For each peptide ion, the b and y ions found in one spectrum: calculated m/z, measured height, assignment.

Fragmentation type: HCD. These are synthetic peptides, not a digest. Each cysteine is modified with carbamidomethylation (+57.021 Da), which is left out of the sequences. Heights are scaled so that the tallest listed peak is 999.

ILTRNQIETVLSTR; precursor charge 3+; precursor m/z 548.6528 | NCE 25
175.119;13 [y1]
227.175;174 [b2]
238.645;28 [y4^2]
276.167;33 [y2]
288.179;22 [y5^2]
328.223;5 [b3]
338.703;34 [y6^2]
363.199;300 [y3]
363.716;203 [b6^2]
403.224;23 [y7^2]
420.259;93 [b7^2]
476.283;660 [y4]
484.324;17 [b4]
484.780;142 [b8^2]
535.304;145 [b9^2]
575.351;200 [y5]
584.838;41 [b10^2]
598.367;8 [b5]
658.868;25 [y11^2]
676.399;525 [y6]
709.392;999 [y12^2]
726.426;346 [b6]
765.934;337 [y13^2]
805.441;495 [y7]
839.510;124 [b7]
918.525;40 [y8]
968.552;93 [b8]
1069.600;64 [b9]
1168.668;30 [b10]

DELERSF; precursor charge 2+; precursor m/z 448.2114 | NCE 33
166.086;95 [y1]
245.077;489 [b2]
253.118;82 [y2]
322.156;3 [b5^2]
326.177;41 [y5^2]
358.161;12 [b3]
409.219;238 [y3]
538.262;679 [y4]
643.305;26 [b5]
651.346;999 [y5]
730.337;9 [b6]
780.389;18 [y6]

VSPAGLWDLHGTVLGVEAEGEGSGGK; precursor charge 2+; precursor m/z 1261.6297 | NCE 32
147.113;48 [y1]
204.134;92 [y2]
261.156;215 [y3]
348.188;138 [y4]
405.209;468 [y5]
412.219;81 [b5]
525.303;182 [b6]
534.252;91 [y6]
591.273;488 [y7]
711.382;94 [b7]
720.316;234 [y8]
791.353;336 [y9]
792.387;63 [y17^2]
826.409;96 [b8]
920.396;391 [y10]
939.493;125 [b9]
999.482;173 [y20^2]
1019.464;92 [y11]
1076.485;578 [y12]
1084.535;232 [y22^2]
1133.574;117 [b11]
1168.579;999 [y24^2]
1188.577;53 [b25^2]
1189.570;391 [y13]
1212.095;127 [y25^2]
1234.621;180 [b12]
1288.638;117 [y14]
1333.690;183 [b13]
1389.686;123 [y15]
1446.707;733 [y16]
1503.795;70 [b15]
1583.766;476 [y17]
1602.864;140 [b16]
1696.850;203 [y18]
1731.906;84 [b17]
1802.944;51 [b18]
1811.877;165 [y19]
1931.986;103 [b19]
1997.956;107 [y20]

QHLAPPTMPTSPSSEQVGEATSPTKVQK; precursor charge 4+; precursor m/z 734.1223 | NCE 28
147.113;166 [y1]
266.125;129 [b2]
274.153;75 [b5^2]
275.171;101 [y2]
322.679;71 [b6^2]
374.240;85 [y3]
379.209;156 [b3]
450.246;356 [b4]
530.277;39 [y15^3]
544.801;42 [y10^2]
547.299;129 [b5]
573.312;53 [y11^2]
581.290;57 [b11^2]
591.639;124 [y17^3]
686.683;384 [y20^3]
700.435;280 [y6]
730.363;60 [y21^3]
745.399;330 [b7]
751.396;110 [y14^2]
787.467;186 [y7]
794.912;54 [y15^2]
838.429;94 [y16^2]
845.399;55 [b16^2]
876.440;638 [b8]
886.955;999 [y17^2]
888.515;231 [y8]
923.444;66 [b18^2]
930.471;464 [y18^2]
959.552;164 [y9]
980.995;284 [y19^2]
987.965;64 [b19^2]
1023.483;45 [b20^2]
1029.521;912 [y20^2]
1088.595;56 [y10]
1145.616;326 [y11]
1161.572;50 [b11]
1244.684;109 [y12]

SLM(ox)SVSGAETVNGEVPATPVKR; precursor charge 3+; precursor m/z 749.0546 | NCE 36
175.119;171 [y1]
201.123;143 [b2]
303.214;33 [y2]
348.159;78 [b3]
384.740;101 [y7^2]
435.191;29 [b4]
499.335;200 [y4]
600.383;48 [y5]
671.420;65 [y6]
768.473;999 [y7]
856.452;41 [y17^2]
867.541;181 [y8]
878.392;21 [b9]
996.584;62 [y9]
1053.605;191 [y10]
1167.648;286 [y11]
1266.716;63 [y12]
1367.764;44 [y13]
1496.807;27 [y14]

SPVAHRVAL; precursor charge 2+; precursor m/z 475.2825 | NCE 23
132.102;30 [y1]
185.092;309 [b2]
203.139;48 [y2]
284.160;353 [b3]
298.187;38 [y5^2]
302.207;29 [y3]
324.682;66 [b6^2]
333.706;55 [y6^2]
355.198;277 [b4]
374.217;296 [b7^2]
383.240;335 [y7^2]
409.735;676 [b8^2]
431.767;672 [y8^2]
458.309;195 [y4]
492.257;79 [b5]
595.367;687 [y5]
648.358;65 [b6]
666.405;999 [y6]
747.426;47 [b7]
765.473;495 [y7]

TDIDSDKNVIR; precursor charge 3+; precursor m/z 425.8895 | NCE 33
175.119;502 [y1]
217.082;395 [b2]
288.203;179 [y2]
315.208;221 [y5^2]
387.271;310 [y3]
416.238;511 [y7^2]
473.751;999 [y8^2]
501.314;505 [y4]
530.293;357 [y9^2]
587.807;474 [y10^2]
629.409;322 [y5]
744.436;166 [y6]
831.468;369 [y7]
946.495;480 [y8]

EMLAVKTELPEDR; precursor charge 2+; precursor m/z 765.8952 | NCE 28
175.119;241 [y1]
261.090;294 [b2]
290.146;202 [y2]
374.174;324 [b3]
445.212;480 [b4]
494.259;130 [y8^2]
516.241;336 [y4]
543.793;133 [y9^2]
544.280;225 [b5]
579.312;260 [y10^2]
629.325;239 [y5]
635.854;305 [y11^2]
701.374;255 [y12^2]
758.368;292 [y6]
773.423;67 [b7]
859.416;999 [y7]
902.465;99 [b8]
987.511;922 [y8]
1015.549;132 [b9]
1086.579;483 [y9]
1157.616;240 [y10]
1241.645;65 [b11]
1270.700;75 [y11]
1356.672;56 [b12]

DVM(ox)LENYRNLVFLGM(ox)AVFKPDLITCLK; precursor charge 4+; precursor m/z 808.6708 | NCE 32
147.113;452 [y1]
215.103;630 [b2]
260.197;222 [y2]
362.138;897 [b3]
420.228;158 [y3]
475.222;105 [b4]
480.265;196 [y8^2]
521.275;245 [y4]
544.313;266 [y9^2]
576.261;381 [b9^2]
604.265;105 [b5]
617.847;123 [y10^2]
632.803;511 [b10^2]
694.389;459 [y18^3]
747.443;198 [y6]
776.417;532 [y13^2]
784.437;181 [y20^3]
804.928;753 [y14^2]
861.470;519 [y15^2]
862.470;442 [y7]
904.469;267 [b23^3]
935.004;487 [y16^2]
957.515;427 [y24^3]
959.523;999 [y8]
984.539;324 [y17^2]
1006.527;282 [y25^3]
1087.618;221 [y9]
1234.686;401 [y10]